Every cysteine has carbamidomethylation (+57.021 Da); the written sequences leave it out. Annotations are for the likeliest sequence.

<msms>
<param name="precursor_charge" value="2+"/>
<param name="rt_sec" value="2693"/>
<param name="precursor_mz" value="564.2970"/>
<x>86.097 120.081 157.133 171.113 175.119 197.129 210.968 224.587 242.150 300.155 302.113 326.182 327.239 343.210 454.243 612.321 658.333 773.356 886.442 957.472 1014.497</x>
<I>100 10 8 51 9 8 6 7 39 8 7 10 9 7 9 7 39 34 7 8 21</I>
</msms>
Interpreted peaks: immonium L/I = 86.097 | b2+ = 171.113 | y1+ = 175.119 | b3+ = 242.150 | ALD internal = 300.155 | DW internal = 302.113 | y3-NH3+ = 326.182 | y3+ = 343.210 | y4-H2O+ = 454.243 | y5+ = 658.333 | y6+ = 773.356 | y7+ = 886.442 | y8+ = 957.472 | y9+ = 1014.497
What it could be:
- IGALDWT[Formyl]PAR, probable, 90%
Molecular formula: C51H78N14O15; Monoisotopic mass: 1126.5771 Da; Precursor mass error: +2.1 ppm; Bonds covered: 7 of 9; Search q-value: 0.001; Precursor neutral mass: 1126.579 Da

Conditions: The proteins were cleaved with trypsin. Ion dissociation was performed by HCD.